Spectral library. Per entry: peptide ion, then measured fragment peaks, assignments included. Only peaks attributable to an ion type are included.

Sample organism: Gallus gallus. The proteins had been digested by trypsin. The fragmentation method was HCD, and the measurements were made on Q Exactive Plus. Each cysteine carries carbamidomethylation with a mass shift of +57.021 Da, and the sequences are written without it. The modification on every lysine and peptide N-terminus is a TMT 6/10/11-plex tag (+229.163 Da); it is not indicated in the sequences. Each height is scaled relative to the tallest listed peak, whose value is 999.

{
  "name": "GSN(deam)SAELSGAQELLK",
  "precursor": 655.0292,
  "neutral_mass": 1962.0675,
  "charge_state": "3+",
  "m_z": [101.071, 102.055, 145.060, 183.112, 200.103, 201.087, 201.123, 215.138, 216.097, 230.114, 230.170, 240.097, 243.133, 257.123, 258.108, 344.156, 371.191, 376.275, 386.166, 421.271, 489.253, 489.359, 558.274, 576.283, 602.443, 619.323, 629.309, 647.318, 713.470, 731.485, 748.365, 758.349, 776.360, 842.524, 859.546, 889.443, 930.576, 958.457, 976.473, 987.594, 1015.489, 1033.496, 1074.624, 1076.533, 1104.533, 1361.627],
  "h": [122, 142, 41, 45, 67, 23, 25, 20, 54, 26, 413, 55, 21, 43, 124, 39, 40, 878, 26, 92, 152, 697, 73, 131, 407, 65, 27, 330, 44, 294, 108, 22, 999, 77, 105, 227, 21, 53, 129, 52, 58, 141, 28, 37, 119, 22],
  "assignment": ["immonium Q", "immonium E", "int. SG", "int. LS-H2O", "int. AQ", "int. AE", "int. LS", "int. EL-CO", "int. SGA", "int. QE-CO", "intact tag", "int. QE-H2O", "int. EL", "int. GAQ", "int. QE", "int. SGAQ", "int. QEL", "y1", "int. GAQE", "y5-H2O++", "b3", "y2", "b4-H2O", "b4", "y3", "a5", "b5-H2O", "b5", "y4-H2O", "y4", "a6", "b6-H2O", "b6", "y5-NH3", "y5", "b7", "y6", "b8-H2O", "b8", "y7", "b9-H2O", "b9", "y8", "a10", "b10", "b12"]
}
Confidence: probable

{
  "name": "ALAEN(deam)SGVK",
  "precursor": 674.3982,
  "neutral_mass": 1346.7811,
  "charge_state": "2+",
  "m_z": [230.170, 273.212, 301.207, 376.275, 386.297, 414.291, 457.335, 475.346, 485.328, 532.365, 586.373, 614.370, 619.397, 665.392, 729.396, 734.423, 816.425, 863.461, 873.453, 934.502, 954.506, 972.518, 1047.587],
  "h": [875, 163, 475, 452, 88, 323, 24, 58, 222, 125, 48, 290, 999, 307, 626, 293, 77, 118, 60, 163, 24, 115, 139],
  "assignment": ["intact tag", "a1", "b1", "y1", "a2", "b2", "a3", "y2", "b3", "y3", "a4", "b4", "y4", "prec-H2O++", "b5", "y5", "b6", "y6", "b7", "y7", "b8-H2O", "b8", "y8"]
}
Confidence: confident

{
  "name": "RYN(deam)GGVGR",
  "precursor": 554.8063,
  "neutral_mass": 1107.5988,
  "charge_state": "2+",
  "m_z": [112.087, 157.108, 158.092, 175.119, 215.113, 230.170, 232.140, 271.140, 314.181, 352.683, 386.271, 388.228, 428.226, 439.237, 445.251, 521.341, 532.303, 543.254, 545.800, 546.293, 549.336, 560.277, 647.334, 664.360, 723.339, 860.440, 917.458],
  "h": [87, 41, 98, 236, 88, 95, 35, 23, 30, 16, 195, 22, 54, 19, 950, 27, 44, 56, 719, 999, 73, 151, 196, 530, 128, 37, 36],
  "assignment": ["immonium R-NH3", "y1-H2O", "y1-NH3", "y1", "y2-NH3", "intact tag", "y2", "int. GGVG", "y3-NH3", "b4-NH3++", "b1", "y4", "y5-NH3", "b6++", "y5", "a2", "b2-NH3", "y6-NH3", "prec-H2O++", "prec-NH3++", "b2", "y6", "b3-NH3", "b3", "y7", "b6-NH3", "b7-NH3"]
}
Confidence: confident

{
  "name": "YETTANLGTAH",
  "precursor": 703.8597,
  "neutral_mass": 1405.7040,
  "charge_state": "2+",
  "m_z": [110.071, 156.077, 186.087, 200.140, 209.103, 227.114, 228.135, 230.170, 310.151, 328.162, 365.238, 367.171, 385.182, 393.233, 494.282, 498.267, 522.276, 595.327, 605.310, 623.324, 694.851, 696.378, 706.363, 724.371, 767.409, 777.398, 795.407, 881.451, 891.440, 909.450, 994.536, 1022.532, 1062.525, 1079.560, 1152.603, 1162.590, 1163.574, 1180.605, 1223.645, 1233.641, 1251.640],
  "h": [494, 999, 27, 14, 81, 266, 17, 110, 16, 51, 26, 25, 69, 60, 15, 34, 97, 13, 12, 81, 38, 15, 49, 168, 20, 34, 226, 37, 17, 405, 29, 132, 16, 125, 48, 66, 22, 98, 20, 32, 49],
  "assignment": ["immonium H", "y1", "int. AN", "int. NL-CO", "y2-H2O", "y2", "int. NL", "intact tag", "y3-H2O", "y3", "a1", "y4-H2O", "y4", "b1", "a2", "y5", "b2", "a3", "b3-H2O", "b3", "prec-H2O++", "a4", "b4-H2O", "b4", "a5", "b5-H2O", "b5", "a6", "b6-H2O", "b6", "a7", "b7", "b8-NH3", "b8", "a9", "b9-H2O", "b9-NH3", "b9", "a10", "b10-H2O", "b10"]
}
Confidence: confident

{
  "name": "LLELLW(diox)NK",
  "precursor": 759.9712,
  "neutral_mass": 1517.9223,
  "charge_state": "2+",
  "m_z": [230.169, 315.259, 343.253, 376.276, 428.343, 456.338, 490.312, 585.379, 670.465, 691.360, 698.458, 708.391, 751.456, 811.548, 821.470, 934.554, 1029.615, 1063.591, 1143.656, 1176.678],
  "h": [999, 222, 409, 175, 58, 195, 71, 353, 81, 256, 253, 133, 129, 171, 197, 246, 76, 126, 74, 254],
  "assignment": ["intact tag", "a1", "b1", "y1", "a2", "b2", "y2", "b3", "a4", "y3-NH3", "b4", "y3", "prec-NH3++", "b5", "y4", "y5", "b6", "y6", "b7", "y7"]
}
Confidence: probable